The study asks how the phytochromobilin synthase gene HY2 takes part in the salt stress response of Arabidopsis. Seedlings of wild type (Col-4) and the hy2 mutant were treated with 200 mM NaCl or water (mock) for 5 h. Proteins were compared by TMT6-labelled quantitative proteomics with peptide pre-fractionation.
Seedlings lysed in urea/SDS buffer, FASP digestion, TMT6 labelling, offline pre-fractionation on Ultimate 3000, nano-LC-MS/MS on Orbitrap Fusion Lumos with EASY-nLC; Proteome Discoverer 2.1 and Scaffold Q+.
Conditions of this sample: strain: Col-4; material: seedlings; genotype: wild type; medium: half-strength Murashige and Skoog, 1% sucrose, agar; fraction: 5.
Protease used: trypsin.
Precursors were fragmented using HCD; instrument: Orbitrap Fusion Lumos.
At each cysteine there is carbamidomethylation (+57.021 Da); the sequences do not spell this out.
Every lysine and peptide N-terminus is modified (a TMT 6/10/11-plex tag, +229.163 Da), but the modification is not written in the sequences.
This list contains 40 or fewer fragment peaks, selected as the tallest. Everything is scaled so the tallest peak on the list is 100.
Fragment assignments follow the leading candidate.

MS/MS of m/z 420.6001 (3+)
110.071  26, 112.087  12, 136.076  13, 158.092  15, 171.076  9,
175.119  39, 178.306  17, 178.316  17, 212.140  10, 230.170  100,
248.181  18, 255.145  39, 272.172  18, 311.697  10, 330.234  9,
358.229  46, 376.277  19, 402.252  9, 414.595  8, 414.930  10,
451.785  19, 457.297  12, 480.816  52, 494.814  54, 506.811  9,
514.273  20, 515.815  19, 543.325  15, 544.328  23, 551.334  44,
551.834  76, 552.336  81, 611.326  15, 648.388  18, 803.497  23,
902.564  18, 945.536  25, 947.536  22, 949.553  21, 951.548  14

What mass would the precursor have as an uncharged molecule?
Mass (neutral) 1258.778 Da, computed as (m/z − 1.00728) × 3.

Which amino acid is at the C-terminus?
R, arginine.

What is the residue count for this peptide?
Its length is 7 residues.

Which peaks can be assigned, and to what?
175.12 y1, 272.17 y2, 803.50 y5, 402.25 y5++, 902.56 y6, 451.79 y6++, 358.23 b1, 457.30 b2, 544.33 b3, 494.81 b5++, 158.09 y1-NH3, 255.15 y2-NH3, 330.23 a1, 414.60 prec-H2O+++, 112.09 R-NH3 immonium, 230.17 tag ion, 414.93 prec-H2O+++ M+1

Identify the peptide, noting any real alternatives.
QVSSKPR [firm]

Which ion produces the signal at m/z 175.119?
That's y1 at m/z 175.119, in other words the last residue (R), charge 1+.

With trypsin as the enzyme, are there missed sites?
No, none.